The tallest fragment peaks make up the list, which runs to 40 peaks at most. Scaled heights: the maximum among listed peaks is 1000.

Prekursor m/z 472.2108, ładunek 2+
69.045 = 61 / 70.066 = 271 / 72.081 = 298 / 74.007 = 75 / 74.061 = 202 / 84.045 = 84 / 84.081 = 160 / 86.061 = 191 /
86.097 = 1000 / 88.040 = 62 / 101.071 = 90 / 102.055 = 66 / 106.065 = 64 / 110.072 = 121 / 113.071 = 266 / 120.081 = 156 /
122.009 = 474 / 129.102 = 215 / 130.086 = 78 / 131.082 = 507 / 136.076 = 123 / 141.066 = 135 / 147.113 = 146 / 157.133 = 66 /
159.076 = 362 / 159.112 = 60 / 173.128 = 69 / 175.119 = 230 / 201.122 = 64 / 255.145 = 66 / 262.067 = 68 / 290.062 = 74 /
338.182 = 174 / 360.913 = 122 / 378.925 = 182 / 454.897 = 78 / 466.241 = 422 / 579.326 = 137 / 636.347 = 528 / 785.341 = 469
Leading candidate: GTC[+45.9877]GIQYR
Assignment confidence: very strong, 99%
Modifications: methylthio (MMTS) blocking on C3; Monoisotopic mass: 942.4052 Da; Precursor error: +2.0 ppm; Intensity explained: 57%; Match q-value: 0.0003; Protein match: DNA-directed RNA polymerase II subunit RPB2 (POLR2B, P30876); Protein positions: 943-950; Organism: Homo sapiens; Observed mass: 942.407 Da; Residues whose order the peaks leave open: G1-T2
Ion assignments:
T immonium 74.06
Q-17 immonium 84.05
L/I immonium 86.10
Q immonium 101.07
a2 131.08
Y immonium 136.08
b2-18 141.07
b2 159.08
y1 175.12
b3-18 290.06
y2 338.18
y3 466.24
y4 579.33
y5 636.35
y6 785.34

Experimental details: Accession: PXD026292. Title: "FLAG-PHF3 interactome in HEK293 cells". The specimen is from Homo sapiens. The sample: strain: HEK293T; material: cells (anti-FLAG immunoprecipitate); time: 48 h after transfection; extract: glycine eluate, trypsin digest. The proteins had been digested by trypsin. The instrument in this experiment was Q Exactive; ions were fragmented by HCD.